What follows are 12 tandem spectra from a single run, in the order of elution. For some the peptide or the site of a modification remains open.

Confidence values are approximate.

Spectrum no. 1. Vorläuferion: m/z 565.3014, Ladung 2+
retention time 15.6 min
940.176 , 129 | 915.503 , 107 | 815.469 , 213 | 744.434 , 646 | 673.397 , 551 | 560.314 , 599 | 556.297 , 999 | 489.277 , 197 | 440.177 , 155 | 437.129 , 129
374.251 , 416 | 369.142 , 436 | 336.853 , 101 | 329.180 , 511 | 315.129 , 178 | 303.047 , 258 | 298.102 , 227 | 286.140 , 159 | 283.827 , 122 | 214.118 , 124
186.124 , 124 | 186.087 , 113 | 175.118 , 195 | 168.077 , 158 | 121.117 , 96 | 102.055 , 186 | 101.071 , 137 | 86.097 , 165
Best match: QGEAALADAKR
Reliability: 99%
Mods: none
Backbone bonds with an ion: 8 of 10
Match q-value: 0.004
Neutral mass: 1128.588 Da
Marked peaks: 86.097 -> immonium L/I; 101.071 -> a1; 102.055 -> immonium E; 168.077 -> b2-H2O; 175.118 -> y1; 186.087 -> b2; 298.102 -> b3-NH3; 315.129 -> b3; 369.142 -> b4-NH3; 374.251 -> y3; 440.177 -> b5-NH3; 489.277 -> y4; 556.297 -> precursor-H2O++; 560.314 -> y5; 673.397 -> y6; 744.434 -> y7; 815.469 -> y8

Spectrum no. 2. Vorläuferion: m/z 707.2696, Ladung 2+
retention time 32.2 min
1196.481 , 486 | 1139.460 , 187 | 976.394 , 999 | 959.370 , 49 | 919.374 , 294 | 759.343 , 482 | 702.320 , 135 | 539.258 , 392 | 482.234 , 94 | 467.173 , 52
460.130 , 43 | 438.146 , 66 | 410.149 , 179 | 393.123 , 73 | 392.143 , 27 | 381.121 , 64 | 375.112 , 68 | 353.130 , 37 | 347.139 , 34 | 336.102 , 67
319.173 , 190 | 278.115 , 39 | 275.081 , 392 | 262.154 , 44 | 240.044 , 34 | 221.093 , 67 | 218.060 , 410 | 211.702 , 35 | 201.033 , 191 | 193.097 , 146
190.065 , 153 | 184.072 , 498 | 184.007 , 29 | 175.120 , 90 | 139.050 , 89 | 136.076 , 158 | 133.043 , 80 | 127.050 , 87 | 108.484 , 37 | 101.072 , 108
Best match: GC[Carbamidomethyl]GYGC[Carbamidomethyl]GYGYGSR
Reliability: 99%
Mods: carbamidomethylation on C2 and carbamidomethylation on C6
Backbone bonds with an ion: 11 of 12
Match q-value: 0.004
Neutral mass: 1412.525 Da
Marked peaks: 133.043 -> immonium C(cam); 136.076 -> immonium Y; 175.120 -> y1; 190.065 -> a2; 193.097 -> GY-CO internal; 218.060 -> b2; 221.093 -> GY internal; 262.154 -> y2; 275.081 -> b3; 278.115 -> GYG internal; 319.173 -> y3; 381.121 -> C[Carbamidomethyl]GY internal; 410.149 -> a4; 438.146 -> b4; 482.234 -> y4; 539.258 -> y5; 702.320 -> y6; 759.343 -> y7; 919.374 -> y8; 959.370 -> y9-NH3; 976.394 -> y9; 1139.460 -> y10; 1196.481 -> y11

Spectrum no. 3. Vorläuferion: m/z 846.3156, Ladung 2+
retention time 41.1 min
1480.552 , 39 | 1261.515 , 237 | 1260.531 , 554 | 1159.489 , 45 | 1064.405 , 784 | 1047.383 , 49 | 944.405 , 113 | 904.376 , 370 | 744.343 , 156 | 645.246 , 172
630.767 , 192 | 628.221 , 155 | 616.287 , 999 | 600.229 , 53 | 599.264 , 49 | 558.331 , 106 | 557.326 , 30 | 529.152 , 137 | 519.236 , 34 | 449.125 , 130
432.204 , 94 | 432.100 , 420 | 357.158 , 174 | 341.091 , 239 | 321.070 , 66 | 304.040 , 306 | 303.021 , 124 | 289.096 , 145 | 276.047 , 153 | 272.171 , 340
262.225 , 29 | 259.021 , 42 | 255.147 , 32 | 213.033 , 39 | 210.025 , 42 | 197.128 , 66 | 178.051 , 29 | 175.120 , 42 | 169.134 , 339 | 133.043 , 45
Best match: C[Pyro-carbamidomethyl]C[Carbamidomethyl]QPVC[Carbamidomethyl]C[Carbamidomethyl]QPSC[Carbamidomethyl]PR
Reliability: 90%
Mods: cyclised carbamidomethylation on C1, carbamidomethylation on C2, carbamidomethylation on C6, carbamidomethylation on C7 and carbamidomethylation on C11
Backbone bonds with an ion: 11 of 12
Neutral mass: 1690.617 Da
Marked peaks: 133.043 -> immonium C(cam); 169.134 -> PV-CO internal; 175.120 -> y1; 197.128 -> PV internal; 255.147 -> y2-NH3; 272.171 -> y2; 276.047 -> a2; 289.096 -> C[Carbamidomethyl]Q internal; 304.040 -> b2; 321.070 -> C[Carbamidomethyl]C[Carbamidomethyl] internal; 357.158 -> PVC[Carbamidomethyl] internal; 432.100 -> b3; 432.204 -> y3; 449.125 -> C[Carbamidomethyl]C[Carbamidomethyl]Q internal; 519.236 -> y4; 529.152 -> b4; 599.264 -> y5-NH3; 600.229 -> a5; 616.287 -> y5; 628.221 -> b5; 630.767 -> y10++; 645.246 -> PVC[Carbamidomethyl]C[Carbamidomethyl]Q internal; 744.343 -> y6; 904.376 -> y7; 1047.383 -> y8-NH3; 1064.405 -> y8; 1260.531 -> y10

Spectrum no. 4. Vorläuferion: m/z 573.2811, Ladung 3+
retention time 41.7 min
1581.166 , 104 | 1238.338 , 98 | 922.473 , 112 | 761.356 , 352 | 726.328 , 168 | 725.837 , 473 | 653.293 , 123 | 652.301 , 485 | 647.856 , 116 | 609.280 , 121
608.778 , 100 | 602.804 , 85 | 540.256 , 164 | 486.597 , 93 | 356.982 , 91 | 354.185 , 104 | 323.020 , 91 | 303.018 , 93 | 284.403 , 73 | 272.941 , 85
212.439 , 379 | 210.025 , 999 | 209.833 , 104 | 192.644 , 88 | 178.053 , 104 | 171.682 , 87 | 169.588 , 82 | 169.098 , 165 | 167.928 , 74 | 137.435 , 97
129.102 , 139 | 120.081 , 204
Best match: VPAFSC[Carbamidomethyl]VSAC[Carbamidomethyl]GPRPGR
Reliability: 85%
Other candidates: other (15%)
Mods: carbamidomethylation on C6 and carbamidomethylation on C10
Backbone bonds with an ion: 5 of 15
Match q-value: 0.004
Neutral mass: 1716.821 Da
Marked peaks: 120.081 -> immonium F; 540.256 -> y15+++; 608.778 -> y11++; 609.280 -> y11++ isotope; 652.301 -> y12++; 725.837 -> y13++; 761.356 -> b7

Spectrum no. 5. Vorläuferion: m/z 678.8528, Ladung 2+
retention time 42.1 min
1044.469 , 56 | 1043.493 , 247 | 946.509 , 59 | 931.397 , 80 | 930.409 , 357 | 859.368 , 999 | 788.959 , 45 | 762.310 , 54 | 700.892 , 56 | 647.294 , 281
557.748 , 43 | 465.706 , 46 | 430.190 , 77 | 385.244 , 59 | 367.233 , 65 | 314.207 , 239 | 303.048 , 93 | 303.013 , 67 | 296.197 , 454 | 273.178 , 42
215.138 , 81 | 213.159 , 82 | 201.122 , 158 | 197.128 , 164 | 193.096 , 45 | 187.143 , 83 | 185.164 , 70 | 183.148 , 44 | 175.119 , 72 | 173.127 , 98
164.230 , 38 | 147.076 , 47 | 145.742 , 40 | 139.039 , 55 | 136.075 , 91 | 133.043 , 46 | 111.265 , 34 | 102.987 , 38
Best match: ITVLAPDSC[Carbamidomethyl]QPR
Reliability: 99%
Mods: carbamidomethylation on C9
Backbone bonds with an ion: 7 of 11
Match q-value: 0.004
Neutral mass: 1355.691 Da
Marked peaks: 133.043 -> immonium C(cam); 173.127 -> TV-CO internal; 175.119 -> y1; 185.164 -> VL-CO internal; 187.143 -> a2; 197.128 -> b2-H2O; 201.122 -> TV internal; 213.159 -> VL internal; 215.138 -> b2; 296.197 -> b3-H2O; 314.207 -> b3; 385.244 -> TVLA internal; 430.190 -> y7++; 465.706 -> y8++; 647.294 -> y5; 762.310 -> y6; 859.368 -> y7; 930.409 -> y8; 1043.493 -> y9

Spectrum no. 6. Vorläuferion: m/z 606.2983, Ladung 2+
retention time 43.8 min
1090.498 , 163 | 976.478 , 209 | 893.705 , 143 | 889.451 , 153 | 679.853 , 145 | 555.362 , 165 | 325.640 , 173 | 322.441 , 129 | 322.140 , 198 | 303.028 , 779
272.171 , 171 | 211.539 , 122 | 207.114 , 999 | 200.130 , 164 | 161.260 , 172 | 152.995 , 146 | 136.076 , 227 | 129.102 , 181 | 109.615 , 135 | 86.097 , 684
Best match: SFSSC[Carbamidomethyl]SAVLPR as its M+1 isotope
Reliability: 65%
Other candidates: other (35%)
Neutral mass: 1210.582 Da (M+1 peak)
Marked peaks: 86.097 -> immonium L/I; 207.114 -> a2; 272.171 -> y2; 322.140 -> b3; 555.362 -> y5; 889.451 -> y8; 976.478 -> y9

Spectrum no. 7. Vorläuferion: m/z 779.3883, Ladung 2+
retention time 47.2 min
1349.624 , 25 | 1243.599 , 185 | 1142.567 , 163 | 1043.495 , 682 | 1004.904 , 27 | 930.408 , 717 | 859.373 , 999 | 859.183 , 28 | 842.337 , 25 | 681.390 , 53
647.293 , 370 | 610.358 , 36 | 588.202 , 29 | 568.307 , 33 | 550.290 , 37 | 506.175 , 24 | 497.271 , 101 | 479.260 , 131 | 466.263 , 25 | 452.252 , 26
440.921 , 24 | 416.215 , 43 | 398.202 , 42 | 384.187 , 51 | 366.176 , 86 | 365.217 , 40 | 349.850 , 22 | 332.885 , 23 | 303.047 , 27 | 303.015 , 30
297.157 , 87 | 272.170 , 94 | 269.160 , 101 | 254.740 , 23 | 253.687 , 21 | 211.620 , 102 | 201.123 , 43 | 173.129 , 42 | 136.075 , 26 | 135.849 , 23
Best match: GGSITVLAPDSC[Carbamidomethyl]QPR
Reliability: 99%
Mods: carbamidomethylation on C12
Backbone bonds with an ion: 7 of 14
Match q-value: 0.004
Neutral mass: 1556.762 Da
Marked peaks: 173.129 -> SI-CO internal; 201.123 -> SI internal; 272.170 -> y2; 297.157 -> b4-H2O; 398.202 -> b5-H2O; 416.215 -> b5; 497.271 -> b6-H2O; 610.358 -> b7-H2O; 647.293 -> y5; 681.390 -> b8-H2O; 842.337 -> y7-NH3; 859.373 -> y7; 930.408 -> y8; 1043.495 -> y9; 1142.567 -> y10; 1243.599 -> y11

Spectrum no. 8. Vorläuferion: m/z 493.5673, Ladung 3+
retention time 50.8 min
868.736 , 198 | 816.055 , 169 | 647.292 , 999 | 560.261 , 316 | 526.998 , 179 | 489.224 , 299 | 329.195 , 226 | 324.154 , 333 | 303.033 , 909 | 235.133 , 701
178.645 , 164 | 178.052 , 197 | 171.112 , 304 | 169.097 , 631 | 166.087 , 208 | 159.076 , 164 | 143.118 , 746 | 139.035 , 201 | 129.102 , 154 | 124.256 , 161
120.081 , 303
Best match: AVPAFSC[Carbamidomethyl]VSAC[Carbamidomethyl]GPR
Reliability: 90%
Mods: carbamidomethylation on C7 and carbamidomethylation on C11
Backbone bonds with an ion: 5 of 13
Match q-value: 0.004
Neutral mass: 1477.680 Da
Marked peaks: 120.081 -> immonium F; 143.118 -> a2; 159.076 -> SA internal; 169.097 -> PA internal; 171.112 -> b2; 324.154 -> y6++; 329.195 -> y3; 489.224 -> y4; 560.261 -> y5; 647.292 -> y6

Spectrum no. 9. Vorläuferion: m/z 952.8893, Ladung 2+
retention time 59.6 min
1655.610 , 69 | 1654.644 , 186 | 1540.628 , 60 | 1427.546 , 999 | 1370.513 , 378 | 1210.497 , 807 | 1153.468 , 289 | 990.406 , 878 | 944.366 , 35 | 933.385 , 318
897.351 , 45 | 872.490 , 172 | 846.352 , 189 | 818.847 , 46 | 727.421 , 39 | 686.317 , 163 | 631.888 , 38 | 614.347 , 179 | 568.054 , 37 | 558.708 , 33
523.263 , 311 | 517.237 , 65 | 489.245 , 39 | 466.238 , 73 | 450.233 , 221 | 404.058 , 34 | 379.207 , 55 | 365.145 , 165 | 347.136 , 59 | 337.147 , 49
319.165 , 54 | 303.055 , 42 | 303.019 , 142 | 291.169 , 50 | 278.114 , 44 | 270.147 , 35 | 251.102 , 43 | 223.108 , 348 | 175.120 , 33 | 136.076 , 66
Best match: SYGGLGC[Carbamidomethyl]GYGSC[Carbamidomethyl]YGSGFR
Reliability: 99%
Mods: carbamidomethylation on C7 and carbamidomethylation on C12
Backbone bonds with an ion: 14 of 17
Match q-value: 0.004
Neutral mass: 1903.764 Da
Marked peaks: 136.076 -> immonium Y; 175.120 -> y1; 223.108 -> a2; 251.102 -> b2; 278.114 -> YGG internal; 337.147 -> a4; 347.136 -> b4-H2O; 365.145 -> b4; 379.207 -> y3; 466.238 -> y4; 517.237 -> b6-H2O; 523.263 -> y5; 686.317 -> y6; 846.352 -> y7; 897.351 -> b9-H2O; 933.385 -> y8; 944.366 -> precursor-NH3++; 990.406 -> y9; 1153.468 -> y10; 1210.497 -> y11; 1370.513 -> y12; 1427.546 -> y13; 1540.628 -> y14; 1654.644 -> y16

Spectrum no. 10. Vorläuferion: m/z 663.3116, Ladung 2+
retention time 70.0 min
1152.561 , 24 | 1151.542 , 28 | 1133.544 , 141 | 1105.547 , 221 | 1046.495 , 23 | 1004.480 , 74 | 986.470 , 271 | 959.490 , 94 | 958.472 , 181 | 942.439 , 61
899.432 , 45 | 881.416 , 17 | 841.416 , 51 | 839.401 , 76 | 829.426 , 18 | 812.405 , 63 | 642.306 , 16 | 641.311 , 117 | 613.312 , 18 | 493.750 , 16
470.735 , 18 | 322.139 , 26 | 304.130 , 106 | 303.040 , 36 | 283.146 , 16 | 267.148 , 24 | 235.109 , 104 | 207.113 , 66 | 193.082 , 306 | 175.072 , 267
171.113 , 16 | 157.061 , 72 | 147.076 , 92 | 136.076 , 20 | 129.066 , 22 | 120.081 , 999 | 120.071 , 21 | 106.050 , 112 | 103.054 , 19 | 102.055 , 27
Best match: SSFYRPTFFSS
Reliability: 99%
Mods: none
Backbone bonds with an ion: 8 of 10
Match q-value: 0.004
Neutral mass: 1324.609 Da
Marked peaks: 106.050 -> y1; 120.081 -> immonium F; 136.076 -> immonium Y; 147.076 -> a2; 157.061 -> b2-H2O; 175.072 -> b2; 193.082 -> y2; 207.113 -> SF-CO internal; 235.109 -> SF internal; 304.130 -> b3-H2O; 322.139 -> b3; 493.750 -> b8++; 613.312 -> a5; 641.311 -> b5; 839.401 -> b7; 841.416 -> y7; 958.472 -> a8; 986.470 -> b8; 1004.480 -> y8; 1105.547 -> a9; 1133.544 -> b9; 1151.542 -> y9

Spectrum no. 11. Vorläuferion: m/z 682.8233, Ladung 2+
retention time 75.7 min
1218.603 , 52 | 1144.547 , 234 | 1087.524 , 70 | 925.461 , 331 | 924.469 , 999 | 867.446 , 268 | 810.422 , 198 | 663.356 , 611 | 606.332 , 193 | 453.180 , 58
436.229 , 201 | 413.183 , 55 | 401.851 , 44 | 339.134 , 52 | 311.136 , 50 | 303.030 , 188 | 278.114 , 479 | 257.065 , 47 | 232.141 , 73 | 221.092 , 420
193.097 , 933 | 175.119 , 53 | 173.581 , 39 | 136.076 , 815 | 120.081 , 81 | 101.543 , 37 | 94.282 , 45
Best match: GYGYGGFGGLGFGR
Reliability: 99%
Mods: none
Backbone bonds with an ion: 10 of 13
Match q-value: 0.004
Neutral mass: 1363.632 Da
Marked peaks: 120.081 -> immonium F; 136.076 -> immonium Y; 175.119 -> y1; 193.097 -> a2; 221.092 -> b2; 232.141 -> y2; 278.114 -> b3; 436.229 -> y4; 606.332 -> y6; 663.356 -> y7; 810.422 -> y8; 867.446 -> y9; 924.469 -> y10; 1087.524 -> y11; 1144.547 -> y12

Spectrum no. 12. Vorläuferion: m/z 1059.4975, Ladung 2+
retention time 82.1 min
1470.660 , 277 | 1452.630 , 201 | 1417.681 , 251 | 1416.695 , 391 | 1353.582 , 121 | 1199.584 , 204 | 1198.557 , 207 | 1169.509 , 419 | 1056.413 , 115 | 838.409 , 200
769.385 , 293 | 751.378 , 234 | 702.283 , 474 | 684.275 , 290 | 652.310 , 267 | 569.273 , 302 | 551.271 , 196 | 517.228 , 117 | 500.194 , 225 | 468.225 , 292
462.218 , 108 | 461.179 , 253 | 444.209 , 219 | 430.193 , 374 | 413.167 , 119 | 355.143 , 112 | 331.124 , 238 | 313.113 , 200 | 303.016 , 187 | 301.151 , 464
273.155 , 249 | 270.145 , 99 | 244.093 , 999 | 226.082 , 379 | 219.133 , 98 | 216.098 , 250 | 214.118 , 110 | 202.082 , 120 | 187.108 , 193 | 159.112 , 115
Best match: SGGVC[Carbamidomethyl]GPSPPC[Carbamidomethyl]ITTVSVNESL
Reliability: 90%
Mods: carbamidomethylation on C5 and carbamidomethylation on C11
Backbone bonds with an ion: 9 of 20
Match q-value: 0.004
Neutral mass: 2116.980 Da
Marked peaks: 202.082 -> b3; 214.118 -> GGV internal; 219.133 -> y2; 273.155 -> a4; 301.151 -> b4; 313.113 -> NES-H2O internal; 331.124 -> NES internal; 355.143 -> PPC[Carbamidomethyl] internal; 430.193 -> SVNE internal; 444.209 -> y4-H2O; 461.179 -> b5; 462.218 -> y4; 468.225 -> PPC[Carbamidomethyl]I internal; 500.194 -> b6-H2O; 569.273 -> PPC[Carbamidomethyl]IT internal; 652.310 -> PSPPC[Carbamidomethyl]I internal; 684.275 -> b8-H2O; 702.283 -> b8; 1056.413 -> b11; 1169.509 -> b12; 1353.582 -> b14-H2O; 1416.695 -> y13; 1470.660 -> b15

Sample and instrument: Sample conditions: organism: soil microbial community; material: topsoil (0-10 cm, composite); extract: SDS boiling extraction, in-gel tryptic digest. For digestion, trypsin was used. The instrument in this experiment was Q Exactive; ions were fragmented by HCD.